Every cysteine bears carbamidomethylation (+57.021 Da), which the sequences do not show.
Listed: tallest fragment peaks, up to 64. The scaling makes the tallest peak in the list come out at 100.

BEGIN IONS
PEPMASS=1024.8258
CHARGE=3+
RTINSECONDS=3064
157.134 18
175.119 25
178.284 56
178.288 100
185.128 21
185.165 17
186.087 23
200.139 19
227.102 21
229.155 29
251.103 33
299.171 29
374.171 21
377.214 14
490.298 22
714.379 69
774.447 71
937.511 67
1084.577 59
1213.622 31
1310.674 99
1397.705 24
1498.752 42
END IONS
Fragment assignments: 175.119 is y(1), 377.214 is y(3), 490.298 is y(4), 774.447 is y(7), 937.511 is y(8), 1084.577 is y(9), 1213.622 is y(10), 1310.674 is y(11), 1397.705 is y(12), 1498.752 is y(13), 185.128 is b(2), 299.171 is b(3), 157.134 is a(2), 186.087 is int. AN, 227.102 is int. PE, 374.171 is int. PEF
Call: LANAGLDYYNHNLDTSPEFYGNIITTR
P(correct): 0.90
Could also be: none in contention
Modifications: none
Chemical formula: C137H202N36O45
Theoretical neutral mass: 3071.4625 Da
Error: -2.2 ppm
Intensity explained: 64%
Bond coverage: 12 of 26
Protein match: Biotin synthase (bioB, Q8X825)
Protein positions: 142-168
Organism: Escherichia coli

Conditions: The sample was taken from Escherichia coli. Sample details: run type: fraction series; strain: K12; material: affinity pull-down eluate from cell lysate; genotype: SPA-tagged yacL; treatment: anti-FLAG pull-down, bait YacL; extract: sulfo-SDA crosslinked tryptic peptides, peptide size exclusion fraction; fraction: SEC fraction 07. Proteins were proteolysed with trypsin. The instrument used was Orbitrap Fusion Lumos.